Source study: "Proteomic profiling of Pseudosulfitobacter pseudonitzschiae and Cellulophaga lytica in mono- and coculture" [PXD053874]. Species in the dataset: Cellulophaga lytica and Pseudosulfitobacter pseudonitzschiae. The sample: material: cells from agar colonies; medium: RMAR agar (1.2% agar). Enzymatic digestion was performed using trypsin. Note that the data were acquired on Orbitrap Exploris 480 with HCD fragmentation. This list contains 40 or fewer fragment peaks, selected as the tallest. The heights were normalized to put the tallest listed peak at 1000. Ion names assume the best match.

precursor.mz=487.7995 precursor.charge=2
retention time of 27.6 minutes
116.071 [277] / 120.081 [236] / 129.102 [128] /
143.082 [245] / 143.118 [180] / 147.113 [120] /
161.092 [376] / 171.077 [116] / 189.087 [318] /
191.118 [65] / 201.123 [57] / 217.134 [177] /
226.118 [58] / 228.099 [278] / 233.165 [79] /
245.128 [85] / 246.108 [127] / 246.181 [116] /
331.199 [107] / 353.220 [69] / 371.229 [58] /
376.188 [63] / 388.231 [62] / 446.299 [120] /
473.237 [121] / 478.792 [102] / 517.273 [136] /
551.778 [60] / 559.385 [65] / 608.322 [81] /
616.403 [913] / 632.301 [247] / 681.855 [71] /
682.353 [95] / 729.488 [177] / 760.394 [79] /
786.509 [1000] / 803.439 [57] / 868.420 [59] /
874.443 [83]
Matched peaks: 147.113 is y1 +K | 246.181 is y2 +V | 446.299 is y4 +SI | 559.385 is y5 +L | 616.403 is y6 +G | 729.488 is y7 +I | 786.509 is y8 +G | 189.087 is b2 +ST | 246.108 is b3 +G | 129.102 is y1-18 | 171.077 is b2-18 | 228.099 is b3-18 | 161.092 is a2 | 478.792 is precursor-18(2+) | 201.123 is internal-LS | 371.229 is internal-IGLS
Best candidate: STGIGLSIVK - 99%
Modifications: none; Molecular formula: C43H79N11O14; Calculated mass: 973.5808 Da; Intensity explained: 59%; Cleavages seen: 7 of 9; From protein: histidine kinase (Celly_1239, F0RGN8); Residues: 619-628; Order not fixed by the main ion series: S1-T2, S7-I8